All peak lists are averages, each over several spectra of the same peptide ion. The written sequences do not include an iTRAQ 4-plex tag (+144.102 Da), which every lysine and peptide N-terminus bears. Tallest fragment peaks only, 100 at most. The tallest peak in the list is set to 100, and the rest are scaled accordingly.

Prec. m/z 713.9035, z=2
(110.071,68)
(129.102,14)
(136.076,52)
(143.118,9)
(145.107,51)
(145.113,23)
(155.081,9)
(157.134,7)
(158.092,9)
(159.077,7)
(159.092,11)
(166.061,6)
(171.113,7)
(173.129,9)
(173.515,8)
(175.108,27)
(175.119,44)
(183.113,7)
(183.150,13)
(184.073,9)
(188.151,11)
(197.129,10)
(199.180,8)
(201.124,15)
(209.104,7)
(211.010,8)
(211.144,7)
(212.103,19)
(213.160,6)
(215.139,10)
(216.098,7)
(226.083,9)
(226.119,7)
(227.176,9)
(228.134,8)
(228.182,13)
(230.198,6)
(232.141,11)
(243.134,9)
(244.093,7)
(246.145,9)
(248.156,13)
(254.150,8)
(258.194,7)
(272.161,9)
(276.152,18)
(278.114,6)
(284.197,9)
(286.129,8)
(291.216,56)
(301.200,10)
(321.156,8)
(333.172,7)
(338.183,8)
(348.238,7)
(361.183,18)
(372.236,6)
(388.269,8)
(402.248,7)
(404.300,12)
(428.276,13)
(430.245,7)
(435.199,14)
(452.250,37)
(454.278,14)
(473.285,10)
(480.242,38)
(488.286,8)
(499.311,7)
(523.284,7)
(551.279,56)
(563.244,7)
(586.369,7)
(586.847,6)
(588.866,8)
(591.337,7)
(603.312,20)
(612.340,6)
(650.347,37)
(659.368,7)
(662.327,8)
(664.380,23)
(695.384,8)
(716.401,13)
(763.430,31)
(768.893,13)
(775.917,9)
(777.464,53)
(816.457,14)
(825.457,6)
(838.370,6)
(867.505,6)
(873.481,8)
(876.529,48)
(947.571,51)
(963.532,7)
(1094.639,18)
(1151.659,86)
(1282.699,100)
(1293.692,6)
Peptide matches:
1) MGFAVLLVNYR (0.99)
Mods: only the fixed ones | Elemental formula: C64[13C]3H107N16[15N]O15S | Calculated monoisotopic mass: 1425.7924 Da | Matched intensity: 44% | Cleavages seen: 8 of 10
Ion assignments: {"imm. Y": 136.076, "internal-AV-CO": 143.118, "intact tag": 145.107, "y1-NH3+": 158.092, "internal-AV": 171.113, "y1+": 175.119, "internal-LL-CO": 199.180, "internal-VL": 213.160, "internal-LL": 227.176, "a1+": 248.156, "b1+": 276.152, "internal-NY": 278.114, "internal-AVL": 284.197, "y2-NH3+": 321.156, "b2+": 333.172, "y2+": 338.183, "y3-NH3+": 435.199, "a3+": 452.250, "b3+": 480.242, "a4+": 523.284, "b4+": 551.279, "b5+": 650.347, "y5+": 664.380, "b6+": 763.430, "y6+": 777.464, "y8+": 947.571, "y9+": 1094.639, "y10+": 1151.659}

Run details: The sample analysed here came from Plasmodium falciparum. Fragmented using HCD.